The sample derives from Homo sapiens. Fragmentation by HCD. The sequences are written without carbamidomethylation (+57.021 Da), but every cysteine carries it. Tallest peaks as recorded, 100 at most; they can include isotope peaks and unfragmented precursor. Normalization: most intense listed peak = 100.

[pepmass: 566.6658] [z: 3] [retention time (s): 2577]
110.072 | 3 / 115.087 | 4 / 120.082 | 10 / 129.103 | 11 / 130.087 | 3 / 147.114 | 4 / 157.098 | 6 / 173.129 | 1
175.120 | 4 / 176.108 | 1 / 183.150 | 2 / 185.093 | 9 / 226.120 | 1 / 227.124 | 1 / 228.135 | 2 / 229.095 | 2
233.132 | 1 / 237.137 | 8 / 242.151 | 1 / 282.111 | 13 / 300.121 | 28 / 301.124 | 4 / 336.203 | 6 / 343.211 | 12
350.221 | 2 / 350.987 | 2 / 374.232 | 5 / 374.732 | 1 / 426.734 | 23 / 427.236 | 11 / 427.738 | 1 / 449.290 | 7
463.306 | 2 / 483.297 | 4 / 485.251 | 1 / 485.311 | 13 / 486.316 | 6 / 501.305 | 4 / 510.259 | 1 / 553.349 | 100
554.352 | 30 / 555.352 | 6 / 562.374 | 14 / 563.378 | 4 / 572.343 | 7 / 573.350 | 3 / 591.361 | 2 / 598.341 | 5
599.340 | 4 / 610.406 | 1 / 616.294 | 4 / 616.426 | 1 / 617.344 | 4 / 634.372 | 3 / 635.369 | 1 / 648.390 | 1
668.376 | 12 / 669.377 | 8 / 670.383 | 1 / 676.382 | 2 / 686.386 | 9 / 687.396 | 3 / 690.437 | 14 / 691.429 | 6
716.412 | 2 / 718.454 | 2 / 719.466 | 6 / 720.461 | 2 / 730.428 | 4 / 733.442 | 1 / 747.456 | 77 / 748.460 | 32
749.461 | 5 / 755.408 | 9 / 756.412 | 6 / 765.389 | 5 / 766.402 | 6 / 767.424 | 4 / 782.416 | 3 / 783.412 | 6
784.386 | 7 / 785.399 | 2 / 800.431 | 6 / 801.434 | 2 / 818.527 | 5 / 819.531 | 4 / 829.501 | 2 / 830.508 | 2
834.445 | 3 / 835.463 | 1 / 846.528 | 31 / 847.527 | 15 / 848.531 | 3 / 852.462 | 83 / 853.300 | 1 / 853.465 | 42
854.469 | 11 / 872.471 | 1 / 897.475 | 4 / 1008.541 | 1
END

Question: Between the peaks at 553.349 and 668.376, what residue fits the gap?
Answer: The peaks are 115.027 apart, matching aspartate (D) with residue mass 115.027.

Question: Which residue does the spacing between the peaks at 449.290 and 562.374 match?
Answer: The gap is 113.084, which matches leucine or isoleucine (L/I), residue mass 113.084.

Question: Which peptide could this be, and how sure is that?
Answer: VHVLLQGVPSDPLPAR - firm, 99%

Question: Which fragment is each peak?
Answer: 553.35: y5, 852.46: y8, 747.46: b7, 853.47: y8 M+1, 748.46: b7 M+1, 846.53: b8, 554.35: y5 M+1, 300.12: int(PSD), 426.73: y8(2+), 847.53: b8 M+1, 690.44: b6, 562.37: b5, 282.11: int(PSD-H2O), 668.38: y6, 343.21: y3, 427.24: y8(2+) M+1, 129.10: int(GV-CO), 854.47: y8 M+2, 185.09: int(PS), 755.41: y7, 237.14: b2, 669.38: y6 M+1, 449.29: b4, 336.20: b3, 157.10: int(GV), 555.35: y5 M+2, 756.41: y7 M+1, 818.53: a8, 749.46: b7 M+2, 374.23: b7(2+), 730.43: b7-NH3, 301.12: int(PSD) M+1, 563.38: b5 M+1, 819.53: a8 M+1, 175.12: y1, 834.45: y8-H2O, 110.07: imm. H, 848.53: b8 M+2, 350.22: int(HVL), 829.50: b8-NH3, 463.31: int(HVLL), 830.51: b8-NH3 M+1, 242.15: int(LQ), 510.26: int(PSDPL), 374.73: b7(2+) M+1, 670.38: y6 M+2, 427.74: y8(2+) M+2

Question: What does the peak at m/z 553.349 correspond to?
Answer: m/z 553.349, ion y5, the last 5 residues (PLPAR), charge 1+.

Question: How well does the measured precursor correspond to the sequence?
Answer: Expected m/z 566.6614; deviation +7.7 ppm.